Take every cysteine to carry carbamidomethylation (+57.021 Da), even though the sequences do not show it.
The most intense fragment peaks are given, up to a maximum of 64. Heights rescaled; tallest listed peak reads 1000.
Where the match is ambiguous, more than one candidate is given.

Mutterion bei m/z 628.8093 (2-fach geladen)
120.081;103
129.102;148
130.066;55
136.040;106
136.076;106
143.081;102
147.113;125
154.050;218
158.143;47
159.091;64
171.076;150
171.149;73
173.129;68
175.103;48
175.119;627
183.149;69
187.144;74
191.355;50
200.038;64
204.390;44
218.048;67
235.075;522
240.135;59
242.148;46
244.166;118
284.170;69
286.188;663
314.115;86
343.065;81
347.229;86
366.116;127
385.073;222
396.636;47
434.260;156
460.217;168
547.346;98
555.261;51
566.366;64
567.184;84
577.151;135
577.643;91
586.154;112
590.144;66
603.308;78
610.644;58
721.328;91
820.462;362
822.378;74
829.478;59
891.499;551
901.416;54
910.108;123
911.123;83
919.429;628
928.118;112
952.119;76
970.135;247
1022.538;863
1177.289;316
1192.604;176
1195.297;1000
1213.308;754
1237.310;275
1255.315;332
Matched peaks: 147.113: y1, 347.229: y3, 434.260: y4, 547.346: y5, 820.462: y7, 891.499: y8, 1022.538: y9, 235.075: b2, 366.116: b3, 129.102: y1-18, 171.076: b2-64
Peptide: SM(+15.99)MACLLSSLK
Estimated confidence: 90%
Modified residues: oxidation on M2
Mass error: +5.2 ppm
Bond coverage: 7 of 10
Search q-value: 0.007
Observed mass: 1255.604 Da

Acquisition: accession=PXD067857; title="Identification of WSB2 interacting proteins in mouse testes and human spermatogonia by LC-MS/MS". Species in the dataset: Homo sapiens and Mus musculus. Conditions of this sample: material: spermatogonia cell line lysate; treatment: anti-WSB2 pull-down. Cleaved with trypsin. The instrument in this experiment was Orbitrap Fusion Lumos. Processing: isotope clusters collapsed and converted to charge 1; other peaks left as measured.